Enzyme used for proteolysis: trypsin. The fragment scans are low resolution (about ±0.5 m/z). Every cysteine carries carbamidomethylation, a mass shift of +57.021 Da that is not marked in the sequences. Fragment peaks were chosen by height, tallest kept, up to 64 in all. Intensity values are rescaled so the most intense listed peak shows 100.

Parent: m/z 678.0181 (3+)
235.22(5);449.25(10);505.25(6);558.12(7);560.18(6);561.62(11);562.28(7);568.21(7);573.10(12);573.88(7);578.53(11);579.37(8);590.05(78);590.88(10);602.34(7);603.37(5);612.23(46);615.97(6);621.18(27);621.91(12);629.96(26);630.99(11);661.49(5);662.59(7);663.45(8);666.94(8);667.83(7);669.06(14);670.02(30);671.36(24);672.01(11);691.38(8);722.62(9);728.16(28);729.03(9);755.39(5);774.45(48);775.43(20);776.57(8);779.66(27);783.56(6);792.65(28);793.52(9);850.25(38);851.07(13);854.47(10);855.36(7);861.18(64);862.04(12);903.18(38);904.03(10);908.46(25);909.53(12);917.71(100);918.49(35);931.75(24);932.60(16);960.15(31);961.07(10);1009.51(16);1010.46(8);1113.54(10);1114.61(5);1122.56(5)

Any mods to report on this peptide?
No.

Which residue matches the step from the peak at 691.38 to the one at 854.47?
The residue mass of tyrosine (Y) is 163.06, which matches the gap of 163.09.

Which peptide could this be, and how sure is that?
1. LGYDELYPGHIPTSTLQK (0.99)

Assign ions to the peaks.
b4 449.25, b5-H2O 560.18, b10 2+ 573.10, y11 2+ 590.05, b11 2+ 629.96, y12-H2O 2+ 662.59, y12 2+ 671.36, b6 691.38, y13 2+ 728.16, y7 774.45, y7 isotope 775.43, y14-H2O 2+ 783.56, y14 2+ 792.65, y15 2+ 850.25, b7 854.47, b7 isotope 855.36, y16 2+ 931.75, y17 2+ 960.15